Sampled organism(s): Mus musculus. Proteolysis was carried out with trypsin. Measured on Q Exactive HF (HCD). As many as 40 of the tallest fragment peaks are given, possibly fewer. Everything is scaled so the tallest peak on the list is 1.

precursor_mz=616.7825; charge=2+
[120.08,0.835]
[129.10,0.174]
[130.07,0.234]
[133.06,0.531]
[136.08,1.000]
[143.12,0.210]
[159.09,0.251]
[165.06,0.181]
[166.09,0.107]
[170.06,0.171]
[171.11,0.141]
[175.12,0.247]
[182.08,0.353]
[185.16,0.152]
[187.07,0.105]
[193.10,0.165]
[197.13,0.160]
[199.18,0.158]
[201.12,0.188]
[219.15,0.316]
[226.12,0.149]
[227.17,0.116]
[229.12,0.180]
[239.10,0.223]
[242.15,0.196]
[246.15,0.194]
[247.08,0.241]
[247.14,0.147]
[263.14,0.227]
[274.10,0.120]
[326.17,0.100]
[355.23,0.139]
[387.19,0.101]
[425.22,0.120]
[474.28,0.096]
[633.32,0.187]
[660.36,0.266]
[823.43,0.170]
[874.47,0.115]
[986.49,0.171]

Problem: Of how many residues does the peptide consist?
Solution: Its length is 8 residues.

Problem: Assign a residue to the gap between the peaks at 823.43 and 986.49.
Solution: The peaks are 163.06 apart, matching tyrosine (Y) with residue mass 163.06.

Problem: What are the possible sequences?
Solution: MDYYWWLR - 0.99

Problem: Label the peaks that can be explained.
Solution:
136.08  imm(Y)
159.09  imm(W)
175.12  y1
247.08  b2
474.28  y3
660.36  y4
823.43  y5
986.49  y6